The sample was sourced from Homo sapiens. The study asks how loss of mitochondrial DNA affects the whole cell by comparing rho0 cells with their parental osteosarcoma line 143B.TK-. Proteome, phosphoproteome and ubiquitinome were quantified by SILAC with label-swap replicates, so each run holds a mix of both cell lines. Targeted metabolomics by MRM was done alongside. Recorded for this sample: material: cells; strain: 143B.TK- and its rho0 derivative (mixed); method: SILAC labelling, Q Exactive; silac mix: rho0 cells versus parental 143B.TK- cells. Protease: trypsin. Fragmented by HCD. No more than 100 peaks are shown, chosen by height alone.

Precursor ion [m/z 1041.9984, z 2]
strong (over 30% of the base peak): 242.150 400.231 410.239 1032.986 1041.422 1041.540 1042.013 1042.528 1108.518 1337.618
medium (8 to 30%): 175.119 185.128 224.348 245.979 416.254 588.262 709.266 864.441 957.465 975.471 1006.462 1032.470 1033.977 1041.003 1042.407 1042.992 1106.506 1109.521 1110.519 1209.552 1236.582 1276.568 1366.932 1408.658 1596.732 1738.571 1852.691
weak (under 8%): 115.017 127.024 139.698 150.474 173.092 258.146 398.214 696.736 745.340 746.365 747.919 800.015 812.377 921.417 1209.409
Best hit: LQSGTTSATQPSETFM[Oxidation]PQR 90%
PTMs: oxidation on M16
Formula: C86H139N25O33S
Precursor mass error: +6.5 ppm
Source protein: T-box transcription factor TBX15 (TBX15, Q96SF7)
Location: 424-442
Organism: Homo sapiens
Observed mass: 2081.982 Da
Order taken from the database: L1-Q2, S3-T5, T6-S7, P11-M16, P17-Q18
Matched peaks:
| m/z | ion |
|---|---|
| 173.09 | AT internal |
| 175.12 | y1 |
| 242.15 | b2 |
| 400.23 | y3 |
| 746.37 | b8 |
| 921.42 | y17²⁺ |
| 957.47 | b10-H2O |
| 975.47 | b10 |
| 1032.99 | precursor-H2O²⁺ |
| 1108.52 | y9 |
| 1109.52 | y9 13C |
| 1110.52 | y9 13C2 |
| 1236.58 | y10 |
| 1337.62 | y11 |
| 1408.66 | y12 |
| 1596.73 | y14 |